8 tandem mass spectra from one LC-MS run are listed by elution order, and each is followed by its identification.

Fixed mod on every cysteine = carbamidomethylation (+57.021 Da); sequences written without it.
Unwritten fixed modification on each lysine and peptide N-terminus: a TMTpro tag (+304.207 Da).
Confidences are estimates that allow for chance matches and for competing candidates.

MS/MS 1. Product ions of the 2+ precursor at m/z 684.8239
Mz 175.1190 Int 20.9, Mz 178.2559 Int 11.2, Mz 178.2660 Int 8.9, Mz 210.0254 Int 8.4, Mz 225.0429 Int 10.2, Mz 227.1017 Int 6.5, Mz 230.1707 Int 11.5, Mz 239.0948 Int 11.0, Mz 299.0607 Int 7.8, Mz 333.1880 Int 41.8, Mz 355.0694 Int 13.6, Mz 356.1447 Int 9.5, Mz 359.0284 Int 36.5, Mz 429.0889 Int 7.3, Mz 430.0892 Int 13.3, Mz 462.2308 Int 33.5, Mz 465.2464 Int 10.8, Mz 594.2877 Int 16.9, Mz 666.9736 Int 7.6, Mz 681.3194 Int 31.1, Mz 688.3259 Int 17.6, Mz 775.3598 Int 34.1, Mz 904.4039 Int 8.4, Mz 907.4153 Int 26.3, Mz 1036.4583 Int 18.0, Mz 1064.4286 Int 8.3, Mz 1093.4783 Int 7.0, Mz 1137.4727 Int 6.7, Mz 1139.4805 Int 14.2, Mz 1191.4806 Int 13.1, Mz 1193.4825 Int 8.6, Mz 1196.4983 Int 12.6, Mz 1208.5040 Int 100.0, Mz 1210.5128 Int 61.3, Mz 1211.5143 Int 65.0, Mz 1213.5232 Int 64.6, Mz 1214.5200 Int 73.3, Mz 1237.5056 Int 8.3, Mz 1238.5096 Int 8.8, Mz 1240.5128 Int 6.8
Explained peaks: {"175.1190": "y1 +R", "333.1880": "y3 +GT", "462.2308": "y4 +E", "688.3259": "y6 +PE", "775.3598": "y7 +S", "904.4039": "y8 +E", "465.2464": "b1 +C", "594.2877": "b2 +E", "681.3194": "b3 +S", "907.4153": "b5 +PE", "1036.4583": "b6 +E", "1093.4783": "b7 +G", "356.1447": "internal PEE"}
Plausible peptides:
1. CESPEEGTR [99%]
Error: +1.5 ppm; Bond coverage: 7 of 8; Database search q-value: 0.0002; Protein: Cullin-associated NEDD8-dissociated protein 2 (Cand2, Q6ZQ73); Residues: 944-952; Neutral mass: 1367.633 Da

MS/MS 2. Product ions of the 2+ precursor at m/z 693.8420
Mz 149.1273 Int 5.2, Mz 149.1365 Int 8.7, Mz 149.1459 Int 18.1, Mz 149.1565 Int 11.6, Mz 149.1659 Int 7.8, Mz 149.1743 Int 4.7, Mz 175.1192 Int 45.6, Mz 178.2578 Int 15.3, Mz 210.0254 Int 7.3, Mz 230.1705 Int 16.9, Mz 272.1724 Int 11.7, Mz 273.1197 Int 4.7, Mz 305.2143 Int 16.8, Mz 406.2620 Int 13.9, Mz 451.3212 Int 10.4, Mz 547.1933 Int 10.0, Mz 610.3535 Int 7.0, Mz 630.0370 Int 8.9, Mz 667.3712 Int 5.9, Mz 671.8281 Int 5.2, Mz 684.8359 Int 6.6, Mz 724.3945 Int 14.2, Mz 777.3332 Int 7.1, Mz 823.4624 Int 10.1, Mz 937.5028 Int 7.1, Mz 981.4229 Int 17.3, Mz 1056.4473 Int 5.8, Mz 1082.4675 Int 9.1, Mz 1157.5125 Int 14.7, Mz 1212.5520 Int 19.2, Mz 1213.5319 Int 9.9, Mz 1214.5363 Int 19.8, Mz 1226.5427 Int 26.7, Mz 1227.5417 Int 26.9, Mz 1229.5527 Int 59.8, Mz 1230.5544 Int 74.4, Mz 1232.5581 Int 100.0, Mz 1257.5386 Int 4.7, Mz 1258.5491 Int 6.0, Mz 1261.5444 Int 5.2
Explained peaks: {"175.1192": "y1 +R", "777.3332": "y7", "981.4229": "y9 +GF", "406.2620": "b1 +T", "610.3535": "b3 +GF", "667.3712": "b4 +G", "724.3945": "b5 +G", "823.4624": "b6 +V", "937.5028": "b7 +N", "1212.5520": "b9 +CD", "273.1197": "y2-NH3", "547.1933": "y4-NH3", "684.8359": "precursor-H2O++", "305.2143": "intact tag"}
Plausible peptides:
1. TGFGGVNCDR [99%]
Error: +0.9 ppm; Bond coverage: 7 of 9; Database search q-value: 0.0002; Protein: Laminin subunit alpha-2 (Lama2, Q60675); Residues: 442-451; Neutral mass: 1385.669 Da

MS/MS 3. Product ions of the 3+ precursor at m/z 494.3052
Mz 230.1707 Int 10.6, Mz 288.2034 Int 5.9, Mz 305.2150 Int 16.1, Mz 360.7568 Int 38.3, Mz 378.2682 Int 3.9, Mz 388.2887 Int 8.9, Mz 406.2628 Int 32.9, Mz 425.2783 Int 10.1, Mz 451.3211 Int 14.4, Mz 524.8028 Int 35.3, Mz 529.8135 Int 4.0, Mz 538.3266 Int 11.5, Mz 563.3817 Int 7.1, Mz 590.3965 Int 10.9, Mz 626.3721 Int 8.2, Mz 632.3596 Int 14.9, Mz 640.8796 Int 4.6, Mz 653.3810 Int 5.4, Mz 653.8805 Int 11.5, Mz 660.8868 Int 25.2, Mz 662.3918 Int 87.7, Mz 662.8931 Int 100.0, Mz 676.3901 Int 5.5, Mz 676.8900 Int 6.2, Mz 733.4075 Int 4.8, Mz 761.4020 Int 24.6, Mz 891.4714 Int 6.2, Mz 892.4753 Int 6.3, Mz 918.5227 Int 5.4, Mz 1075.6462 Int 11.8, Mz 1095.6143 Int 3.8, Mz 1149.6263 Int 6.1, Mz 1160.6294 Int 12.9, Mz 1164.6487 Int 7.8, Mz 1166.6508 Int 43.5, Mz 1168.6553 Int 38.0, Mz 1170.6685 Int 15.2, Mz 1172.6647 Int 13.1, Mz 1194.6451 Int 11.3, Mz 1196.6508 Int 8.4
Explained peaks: {"451.3211": "y1 +K", "360.7568": "y3++ +IR", "425.2783": "y4++ +E", "1075.6462": "y6 +PE", "538.3266": "y6++", "406.2628": "b1 +T", "632.3596": "b3 +PE", "761.4020": "b4 +E", "590.3965": "y2-NH3", "529.8135": "y6-NH3++", "378.2682": "a1", "733.4075": "a4", "305.2150": "intact tag"}
Plausible peptides:
1. TPEEIRK [90%]
Error: +2.1 ppm; Bond coverage: 4 of 6; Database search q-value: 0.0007; Neutral mass: 1479.894 Da

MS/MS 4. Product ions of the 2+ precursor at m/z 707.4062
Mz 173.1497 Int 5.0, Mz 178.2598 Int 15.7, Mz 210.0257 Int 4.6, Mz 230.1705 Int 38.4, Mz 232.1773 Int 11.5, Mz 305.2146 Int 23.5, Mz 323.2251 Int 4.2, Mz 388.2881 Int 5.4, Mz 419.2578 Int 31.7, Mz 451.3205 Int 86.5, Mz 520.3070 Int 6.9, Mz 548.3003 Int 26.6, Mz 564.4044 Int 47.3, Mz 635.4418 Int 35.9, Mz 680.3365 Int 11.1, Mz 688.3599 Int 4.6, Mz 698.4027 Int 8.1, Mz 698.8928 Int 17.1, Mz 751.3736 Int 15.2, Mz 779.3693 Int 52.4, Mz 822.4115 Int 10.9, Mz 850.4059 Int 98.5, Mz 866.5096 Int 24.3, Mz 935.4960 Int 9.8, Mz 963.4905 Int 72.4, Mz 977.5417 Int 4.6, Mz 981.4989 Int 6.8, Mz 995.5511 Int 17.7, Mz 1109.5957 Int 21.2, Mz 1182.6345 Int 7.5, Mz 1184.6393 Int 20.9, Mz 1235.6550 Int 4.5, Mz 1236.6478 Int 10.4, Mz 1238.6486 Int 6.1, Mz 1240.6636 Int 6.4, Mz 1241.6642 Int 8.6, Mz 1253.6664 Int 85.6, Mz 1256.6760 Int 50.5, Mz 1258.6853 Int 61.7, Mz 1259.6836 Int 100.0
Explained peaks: {"451.3205": "y1 +K", "564.4044": "y2 +I", "635.4418": "y3 +A", "866.5096": "y5 +CA", "995.5511": "y6 +E", "419.2578": "b1 +N", "548.3003": "b2 +E", "779.3693": "b4 +CA", "850.4059": "b5 +A", "963.4905": "b6 +I", "977.5417": "y6-H2O", "520.3070": "a2", "680.3365": "a3", "751.3736": "a4", "822.4115": "a5", "935.4960": "a6", "698.4027": "precursor-H2O++", "698.8928": "precursor-NH3++", "305.2146": "intact tag"}
Plausible peptides:
1. NECAAIK [95%]
Error: +2.5 ppm; Bond coverage: 5 of 6; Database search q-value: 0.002; Protein: Histone-lysine N-methyltransferase Smyd1 (Smyd1, P97443); Residues: 88-94; Neutral mass: 1412.798 Da

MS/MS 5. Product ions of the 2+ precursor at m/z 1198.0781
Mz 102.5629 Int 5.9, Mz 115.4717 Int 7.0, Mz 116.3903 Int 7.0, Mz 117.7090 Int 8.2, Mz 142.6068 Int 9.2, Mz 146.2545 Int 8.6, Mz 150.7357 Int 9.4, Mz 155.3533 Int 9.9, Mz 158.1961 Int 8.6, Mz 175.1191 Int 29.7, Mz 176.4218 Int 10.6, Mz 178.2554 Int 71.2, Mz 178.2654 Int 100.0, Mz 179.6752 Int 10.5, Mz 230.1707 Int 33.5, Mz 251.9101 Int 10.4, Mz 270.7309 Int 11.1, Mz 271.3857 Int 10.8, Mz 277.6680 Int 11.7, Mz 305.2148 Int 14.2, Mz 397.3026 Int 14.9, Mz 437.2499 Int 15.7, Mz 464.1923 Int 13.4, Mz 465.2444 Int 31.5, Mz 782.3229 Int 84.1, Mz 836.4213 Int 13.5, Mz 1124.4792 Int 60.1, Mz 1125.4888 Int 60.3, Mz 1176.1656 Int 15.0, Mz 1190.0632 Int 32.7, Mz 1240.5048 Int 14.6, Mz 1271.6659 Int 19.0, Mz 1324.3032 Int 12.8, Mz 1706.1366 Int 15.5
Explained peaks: {"175.1191": "y1 +R", "464.1923": "y3 +CE", "782.3229": "y6 +GFN", "1124.4792": "y9 +NVE", "465.2444": "b1 +C", "1271.6659": "b5", "437.2499": "a1", "305.2148": "intact tag", "1125.4888": "y9 iso1"}
Plausible peptides:
1. CVCKDNVEGFNCER [90%]
Error: +1.7 ppm; Bond coverage: 5 of 13; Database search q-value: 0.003; Protein: Laminin subunit gamma-1 (Lamc1, P02468); Residues: 461-474; Neutral mass: 2394.142 Da

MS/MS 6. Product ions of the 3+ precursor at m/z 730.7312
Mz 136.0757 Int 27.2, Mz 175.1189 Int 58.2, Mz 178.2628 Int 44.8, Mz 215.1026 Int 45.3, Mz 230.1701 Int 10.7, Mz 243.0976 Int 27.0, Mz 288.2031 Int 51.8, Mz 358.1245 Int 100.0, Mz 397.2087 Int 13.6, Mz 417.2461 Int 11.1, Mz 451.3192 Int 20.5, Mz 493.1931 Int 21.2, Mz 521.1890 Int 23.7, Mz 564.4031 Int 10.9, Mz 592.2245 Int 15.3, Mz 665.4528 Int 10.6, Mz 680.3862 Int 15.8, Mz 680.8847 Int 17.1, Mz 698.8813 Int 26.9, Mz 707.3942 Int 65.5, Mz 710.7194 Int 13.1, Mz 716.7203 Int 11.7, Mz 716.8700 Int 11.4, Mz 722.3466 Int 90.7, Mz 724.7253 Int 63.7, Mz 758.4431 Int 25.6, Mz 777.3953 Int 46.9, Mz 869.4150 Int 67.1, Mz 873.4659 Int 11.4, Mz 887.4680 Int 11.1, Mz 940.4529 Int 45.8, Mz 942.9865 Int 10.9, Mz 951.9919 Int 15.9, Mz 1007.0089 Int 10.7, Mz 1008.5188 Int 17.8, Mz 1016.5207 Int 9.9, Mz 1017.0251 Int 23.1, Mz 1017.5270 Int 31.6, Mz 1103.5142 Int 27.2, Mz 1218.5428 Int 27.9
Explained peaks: {"175.1189": "y1 +R", "288.2031": "y2 +I", "417.2461": "y3 +E", "758.4431": "y6 +LVE", "873.4659": "y7 +D", "707.3942": "y11++", "777.3953": "b4", "716.8700": "b9++", "887.4680": "b12++ +LVE", "951.9919": "b13++ +E", "698.8813": "y11-NH3++", "942.9865": "b13-H2O++", "724.7253": "precursor-H2O+++"}
Plausible peptides:
1. EEVDVRREDLVEEIR [90%]
Error: +4.8 ppm; Bond coverage: 6 of 14; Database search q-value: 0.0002; Protein: Histidine--tRNA ligase, cytoplasmic (Hars1, Q61035); Residues: 485-499; Neutral mass: 2189.172 Da

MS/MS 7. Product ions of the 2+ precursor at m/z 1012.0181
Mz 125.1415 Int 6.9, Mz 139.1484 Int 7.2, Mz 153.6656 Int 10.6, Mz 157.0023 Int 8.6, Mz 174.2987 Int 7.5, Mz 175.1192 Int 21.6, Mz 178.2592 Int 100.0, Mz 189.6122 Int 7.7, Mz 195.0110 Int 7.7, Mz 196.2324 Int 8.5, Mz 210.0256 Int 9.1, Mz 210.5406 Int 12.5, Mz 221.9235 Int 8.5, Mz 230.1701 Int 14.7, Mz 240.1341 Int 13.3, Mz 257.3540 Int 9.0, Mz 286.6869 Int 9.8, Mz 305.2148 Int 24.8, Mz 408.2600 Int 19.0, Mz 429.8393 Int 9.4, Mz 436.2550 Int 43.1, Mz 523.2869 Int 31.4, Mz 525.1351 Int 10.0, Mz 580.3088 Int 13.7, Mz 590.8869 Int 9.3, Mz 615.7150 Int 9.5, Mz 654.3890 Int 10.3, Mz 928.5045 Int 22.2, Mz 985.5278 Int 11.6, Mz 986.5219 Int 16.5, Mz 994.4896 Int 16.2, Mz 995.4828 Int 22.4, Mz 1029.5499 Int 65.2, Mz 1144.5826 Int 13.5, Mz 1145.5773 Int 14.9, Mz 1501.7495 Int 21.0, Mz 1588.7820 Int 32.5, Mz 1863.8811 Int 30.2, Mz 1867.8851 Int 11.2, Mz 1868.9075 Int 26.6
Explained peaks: {"175.1192": "y1 +R", "928.5045": "y8", "1029.5499": "y9 +T", "1144.5826": "y10 +D", "436.2550": "b1 +M", "523.2869": "b2 +S", "580.3088": "b3 +G", "994.4896": "b7", "408.2600": "a1", "240.1341": "internal PAA", "305.2148": "intact tag", "1145.5773": "y10 iso1"}
Plausible peptides:
1. MSGPTTDTPAAIQICR [90%]
Error: +0.9 ppm; Bond coverage: 7 of 15; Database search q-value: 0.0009; Neutral mass: 2022.022 Da

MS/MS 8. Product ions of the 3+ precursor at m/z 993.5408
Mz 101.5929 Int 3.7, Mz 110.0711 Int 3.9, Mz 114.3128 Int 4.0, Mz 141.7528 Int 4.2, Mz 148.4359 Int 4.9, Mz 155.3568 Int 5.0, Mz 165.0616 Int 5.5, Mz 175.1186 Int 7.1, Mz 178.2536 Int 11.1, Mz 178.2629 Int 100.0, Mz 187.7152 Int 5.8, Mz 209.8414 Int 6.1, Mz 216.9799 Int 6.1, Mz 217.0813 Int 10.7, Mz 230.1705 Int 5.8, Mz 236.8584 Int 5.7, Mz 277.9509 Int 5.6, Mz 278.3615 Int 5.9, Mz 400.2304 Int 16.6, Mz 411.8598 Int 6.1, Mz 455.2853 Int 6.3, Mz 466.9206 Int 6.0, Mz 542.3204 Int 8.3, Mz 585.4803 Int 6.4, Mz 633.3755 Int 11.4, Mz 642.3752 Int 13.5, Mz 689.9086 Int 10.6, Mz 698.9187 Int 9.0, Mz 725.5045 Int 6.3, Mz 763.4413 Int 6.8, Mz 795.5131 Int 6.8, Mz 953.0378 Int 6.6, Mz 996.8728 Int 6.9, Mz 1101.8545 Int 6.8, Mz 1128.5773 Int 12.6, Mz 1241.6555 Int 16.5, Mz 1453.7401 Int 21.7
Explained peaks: {"175.1186": "y1 +R", "400.2304": "y3 +PQ", "1128.5773": "y11", "1241.6555": "y12 +L", "1453.7401": "y14 +PD", "455.2853": "b3++ +GKD", "542.3204": "b5++ +SS", "642.3752": "b7++ +IS", "698.9187": "b8++ +L", "763.4413": "b9++ +E", "633.3755": "b7-H2O++", "689.9086": "b8-H2O++"}
Plausible peptides:
1. GKDSSISLEPDLSNGGSNIVPQR [90%]
Error: +1.3 ppm; Bond coverage: 9 of 22; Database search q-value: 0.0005; Protein: Cardiomyopathy-associated protein 5 (Cmya5, Q70KF4); Residues: 262-284; Neutral mass: 2977.601 Da

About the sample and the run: Sample origin: Mus musculus. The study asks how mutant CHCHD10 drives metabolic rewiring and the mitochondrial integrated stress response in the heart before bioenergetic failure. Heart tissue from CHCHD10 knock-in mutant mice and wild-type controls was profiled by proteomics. Conditions of this sample: material: heart. Enzyme used for proteolysis: trypsin. The peptide ions were fragmented by HCD; the mass spectrometer was Orbitrap Fusion Lumos.